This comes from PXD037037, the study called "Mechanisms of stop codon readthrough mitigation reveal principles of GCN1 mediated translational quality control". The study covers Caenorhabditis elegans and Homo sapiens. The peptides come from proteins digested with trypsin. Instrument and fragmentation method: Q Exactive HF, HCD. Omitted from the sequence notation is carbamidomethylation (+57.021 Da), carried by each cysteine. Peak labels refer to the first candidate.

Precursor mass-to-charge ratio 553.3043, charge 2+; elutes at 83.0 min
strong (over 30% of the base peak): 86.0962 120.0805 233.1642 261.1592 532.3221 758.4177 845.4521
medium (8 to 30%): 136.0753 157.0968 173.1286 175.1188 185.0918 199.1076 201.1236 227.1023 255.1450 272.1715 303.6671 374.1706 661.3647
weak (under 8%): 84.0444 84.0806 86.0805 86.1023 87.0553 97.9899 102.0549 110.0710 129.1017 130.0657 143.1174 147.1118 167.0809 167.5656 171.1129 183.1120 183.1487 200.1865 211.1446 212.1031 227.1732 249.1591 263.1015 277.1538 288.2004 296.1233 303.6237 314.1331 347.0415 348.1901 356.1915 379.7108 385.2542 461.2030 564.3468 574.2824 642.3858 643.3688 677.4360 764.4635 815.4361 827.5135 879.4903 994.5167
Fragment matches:
imm. F 120.0805
a2+ 233.1642
imm. L/I 86.0962
y7+ 845.4521
y4+ 532.3221
b2+ 261.1592
y6+ 758.4177
y2+ 272.1715
y5+ 661.3647
y1+ 175.1188
PE-CO internal 199.1076
SP-CO internal 157.0968
PE internal 227.1023
LS internal 201.1236
y2-NH3+ 255.1450
SP internal 185.0918
PEF internal 374.1706
LS-CO internal 173.1286
SPE-H2O internal 296.1233
b3+ 348.1901
y3+ 385.2542
SPE internal 314.1331
y6++ 379.7108
SPEF internal 461.2030
IP-CO internal 183.1487
LS-H2O internal 183.1120
SP-H2O internal 167.0809
b5+ 574.2824
IP internal 211.1446
imm. E 102.0549
imm. E-H2O 84.0444
Candidate: FLSPEFIPR
Posterior probability: 0.99
Modified residues: none
Bonds covered: 7 of 8
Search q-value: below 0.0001
Organism: Homo sapiens
Measured neutral mass: 1104.594 Da
Order not shown by the fragments: F1-L2